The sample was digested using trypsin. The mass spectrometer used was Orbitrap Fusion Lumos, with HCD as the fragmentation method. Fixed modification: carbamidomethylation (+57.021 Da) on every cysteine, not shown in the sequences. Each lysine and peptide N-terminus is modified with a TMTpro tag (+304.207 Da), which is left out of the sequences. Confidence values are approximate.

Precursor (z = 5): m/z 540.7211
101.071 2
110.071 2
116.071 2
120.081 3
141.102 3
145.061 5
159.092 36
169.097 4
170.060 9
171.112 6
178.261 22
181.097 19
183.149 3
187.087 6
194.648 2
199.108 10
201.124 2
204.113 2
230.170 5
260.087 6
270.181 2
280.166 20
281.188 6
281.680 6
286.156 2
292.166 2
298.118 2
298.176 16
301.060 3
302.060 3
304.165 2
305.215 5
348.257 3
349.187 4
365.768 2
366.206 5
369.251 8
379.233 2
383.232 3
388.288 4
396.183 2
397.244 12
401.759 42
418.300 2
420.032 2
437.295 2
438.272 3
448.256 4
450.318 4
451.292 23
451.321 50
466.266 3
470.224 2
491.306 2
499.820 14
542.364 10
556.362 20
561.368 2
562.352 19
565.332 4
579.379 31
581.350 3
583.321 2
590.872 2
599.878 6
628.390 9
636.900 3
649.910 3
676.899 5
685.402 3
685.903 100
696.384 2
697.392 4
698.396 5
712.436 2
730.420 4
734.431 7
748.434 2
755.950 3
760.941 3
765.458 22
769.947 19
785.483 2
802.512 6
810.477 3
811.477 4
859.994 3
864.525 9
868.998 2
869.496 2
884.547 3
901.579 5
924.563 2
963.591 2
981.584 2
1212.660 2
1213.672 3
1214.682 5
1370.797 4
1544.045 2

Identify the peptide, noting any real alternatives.
LRLDVPISGDPAPTVVWQK (very high, 99%)

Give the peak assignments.
101.07 [immonium Q]; 141.10 [int. PA-CO]; 145.06 [int. SG]; 159.09 [immonium W]; 169.10 [int. PA]; 171.11 [int. PT-CO]; 181.10 [int. PT-H2O]; 199.11 [int. PT]; 201.12 [int. IS]; 260.09 [int. SGD]; 280.17 [int. PIS-H2O]; 281.68 [y2-NH3²⁺]; 286.16 [int. VW]; 298.18 [int. PIS]; 305.22 [cleaved tag]; 383.23 [y3²⁺]; 397.24 [int. VPIS]; 401.76 [b4²⁺]; 418.30 [b1]; 451.29 [b5²⁺]; 451.32 [y1]; 466.27 [int. PAPTV]; 470.22 [int. PISGD]; 491.31 [b6-NH3²⁺]; 499.82 [b6²⁺]; 556.36 [b7²⁺]; 561.37 [y2-H2O]; 562.35 [y2-NH3]; 565.33 [int. PAPTVV]; 579.38 [y2]; 581.35 [y7²⁺]; 583.32 [int. PTVVW]; 590.87 [b8-H2O²⁺]; 599.88 [b8²⁺]; 628.39 [b9²⁺]; 676.90 [b10-H2O²⁺]; 685.90 [b10²⁺]; 734.43 [b11²⁺]; 748.43 [y3-NH3]; 760.94 [b12-H2O²⁺]; 765.46 [y3]; 769.95 [b12²⁺]; 785.48 [b4-NH3]; 802.51 [b4]; 859.99 [b14-H2O²⁺]; 864.53 [y4]; 869.00 [b14²⁺]; 869.50 [b14²⁺ isotope]; 884.55 [b5-NH3]; 901.58 [b5]; 963.59 [y5]; 1370.80 [b10]

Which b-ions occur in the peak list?
b1, b4, b5, b6, b7, b8, b9, b10, b11, b12 and b14.